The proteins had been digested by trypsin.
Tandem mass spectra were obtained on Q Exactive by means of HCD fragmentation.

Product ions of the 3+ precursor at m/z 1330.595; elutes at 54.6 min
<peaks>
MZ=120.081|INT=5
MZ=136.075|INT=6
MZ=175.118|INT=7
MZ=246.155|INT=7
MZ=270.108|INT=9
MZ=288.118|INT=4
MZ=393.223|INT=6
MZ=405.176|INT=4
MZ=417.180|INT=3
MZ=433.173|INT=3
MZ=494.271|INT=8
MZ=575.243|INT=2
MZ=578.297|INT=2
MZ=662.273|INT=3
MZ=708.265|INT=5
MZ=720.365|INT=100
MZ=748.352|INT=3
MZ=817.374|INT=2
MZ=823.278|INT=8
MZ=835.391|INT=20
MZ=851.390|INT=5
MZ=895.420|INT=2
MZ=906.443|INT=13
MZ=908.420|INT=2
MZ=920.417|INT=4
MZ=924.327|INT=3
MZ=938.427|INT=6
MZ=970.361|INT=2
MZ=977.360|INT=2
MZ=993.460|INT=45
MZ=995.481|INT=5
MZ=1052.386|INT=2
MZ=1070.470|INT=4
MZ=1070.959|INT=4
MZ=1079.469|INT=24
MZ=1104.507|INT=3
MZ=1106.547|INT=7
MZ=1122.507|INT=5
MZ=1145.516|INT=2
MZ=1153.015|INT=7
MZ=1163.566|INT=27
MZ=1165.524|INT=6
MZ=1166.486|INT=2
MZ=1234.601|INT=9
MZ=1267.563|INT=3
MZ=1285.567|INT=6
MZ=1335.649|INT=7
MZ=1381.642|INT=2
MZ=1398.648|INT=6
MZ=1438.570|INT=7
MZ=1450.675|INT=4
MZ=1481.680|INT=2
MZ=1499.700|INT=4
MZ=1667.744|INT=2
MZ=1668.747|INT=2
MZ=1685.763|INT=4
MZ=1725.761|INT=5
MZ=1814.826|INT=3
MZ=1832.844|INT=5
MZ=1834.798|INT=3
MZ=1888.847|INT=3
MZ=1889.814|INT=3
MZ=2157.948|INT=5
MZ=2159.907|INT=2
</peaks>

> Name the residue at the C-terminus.
Arginine (R)

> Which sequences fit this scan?
YLGPFSGESPSYLTGEFPGDYGW(+31.99)DTAGLSADPETFAR
Confidence in the match: 90%

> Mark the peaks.
imm F 120.081 | imm Y 136.075 | y1 175.118 | y2 246.155 | internal-PGD 270.108 | internal-TGE 288.118 | y3 393.223 | internal-PGDY 433.173 | y4 494.271 | b5 578.297 | internal-PGDYGW(+31.99) 708.265 | y6 720.365 | y7-18 817.374 | y7 835.391 | b8 851.390 | b9-18 920.417 | b9 938.427 | y9 993.460 | y20-18^2+ 1070.470 | y20-17^2+ 1070.959 | y20^2+ 1079.469 | y10 1106.547 | b11 1122.507 | y11 1163.566 | y12 1234.601 | b12-18 1267.563 | b12 1285.567 | y13 1335.649 | b13 1398.648 | y14 1450.675 | b14-18 1481.680 | b14 1499.700 | b16-18 1667.744 | y15 1668.747 | b16 1685.763 | y16 1725.761 | b17-18 1814.826 | b17 1832.844 | y20 2157.948